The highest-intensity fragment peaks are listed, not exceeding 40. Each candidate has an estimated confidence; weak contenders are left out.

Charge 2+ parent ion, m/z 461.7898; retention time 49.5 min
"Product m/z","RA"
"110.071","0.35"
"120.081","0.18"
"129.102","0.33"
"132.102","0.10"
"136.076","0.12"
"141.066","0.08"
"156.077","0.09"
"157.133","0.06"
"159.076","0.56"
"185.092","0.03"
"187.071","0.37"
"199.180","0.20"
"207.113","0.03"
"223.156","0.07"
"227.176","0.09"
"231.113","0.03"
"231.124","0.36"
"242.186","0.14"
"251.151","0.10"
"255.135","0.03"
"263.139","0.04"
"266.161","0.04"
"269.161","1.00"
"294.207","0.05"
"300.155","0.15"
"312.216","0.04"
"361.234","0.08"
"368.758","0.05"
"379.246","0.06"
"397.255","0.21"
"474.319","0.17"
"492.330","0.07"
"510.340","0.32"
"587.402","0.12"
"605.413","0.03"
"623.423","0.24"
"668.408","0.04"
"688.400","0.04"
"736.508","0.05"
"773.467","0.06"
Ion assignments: immonium H = 110.071; y1 = 132.102; a2 = 159.076; b2 = 187.071; internal LI-CO = 199.180; internal LI = 227.176; internal LK = 242.186; y2-H2O = 251.151; internal KH = 266.161; y2 = 269.161; b3 = 300.155; y5^2+ = 312.216; y6^2+ = 368.758; y3-H2O = 379.246; y3 = 397.255; y4-H2O = 492.330; y4 = 510.340; y5 = 623.423; y6 = 736.508; b7-H2O = 773.467
Matches:
  DALILKHI	0.99
Modifications: none
Explained intensity: 68%
Backbone bonds with an ion: 6 of 7
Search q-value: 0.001
Observed mass: 921.565 Da
Residues the ladder does not order: D1-A2

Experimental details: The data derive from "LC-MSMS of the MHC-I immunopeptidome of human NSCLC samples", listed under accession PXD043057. The specimen is from Homo sapiens. The sample: material: lung tumor tissue; clinical group: non-small cell lung carcinoma; extract: MHC class I immunoprecipitation (W6/32), eluted peptides. No digest: the peptides were measured without adding a protease. Mass spectrometer used: orbitrap.